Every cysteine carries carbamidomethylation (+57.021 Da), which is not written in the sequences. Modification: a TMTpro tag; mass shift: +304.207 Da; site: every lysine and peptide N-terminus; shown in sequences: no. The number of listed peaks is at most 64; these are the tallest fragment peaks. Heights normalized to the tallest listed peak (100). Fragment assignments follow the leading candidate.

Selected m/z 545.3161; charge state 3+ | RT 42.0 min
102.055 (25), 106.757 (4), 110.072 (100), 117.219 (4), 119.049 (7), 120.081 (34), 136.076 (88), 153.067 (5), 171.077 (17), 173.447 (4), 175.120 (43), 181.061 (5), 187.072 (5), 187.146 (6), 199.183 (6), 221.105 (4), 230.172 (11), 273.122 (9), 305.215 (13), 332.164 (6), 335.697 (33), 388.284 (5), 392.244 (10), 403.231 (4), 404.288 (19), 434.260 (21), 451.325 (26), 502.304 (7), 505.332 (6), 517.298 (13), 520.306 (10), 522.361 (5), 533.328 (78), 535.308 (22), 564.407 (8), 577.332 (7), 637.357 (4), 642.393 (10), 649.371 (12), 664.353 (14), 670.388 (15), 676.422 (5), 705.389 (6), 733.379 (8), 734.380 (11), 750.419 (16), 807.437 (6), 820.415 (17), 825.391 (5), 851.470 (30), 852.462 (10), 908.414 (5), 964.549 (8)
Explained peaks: 102.06 (immonium E), 110.07 (immonium H), 120.08 (immonium F), 175.12 (y1), 273.12 (y2-NH3), 305.22 (intact tag), 335.70 (b3^2+), 392.24 (b4^2+), 403.23 (y3), 404.29 (b1), 502.30 (y4), 505.33 (a2), 533.33 (b2), 642.39 (a3), 649.37 (y5), 670.39 (b3), 750.42 (y6), 851.47 (y7), 964.55 (y8)
Ranked matches:
1. VEHLTTFVLDR | near certain, 99%
Precursor mass error: +6.4 ppm | Bonds covered: 9 of 10 | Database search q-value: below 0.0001 | From protein: Epidermal growth factor receptor kinase substrate 8 (Eps8, Q08509) | Species: Mus musculus | Residues whose order the peaks leave open: L9-D10

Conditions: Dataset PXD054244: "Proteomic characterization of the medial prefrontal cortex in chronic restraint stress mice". The material is from Mus musculus. Sample details: material: medial prefrontal cortex. Digestion was done with trypsin. Data were collected on Orbitrap Fusion Lumos.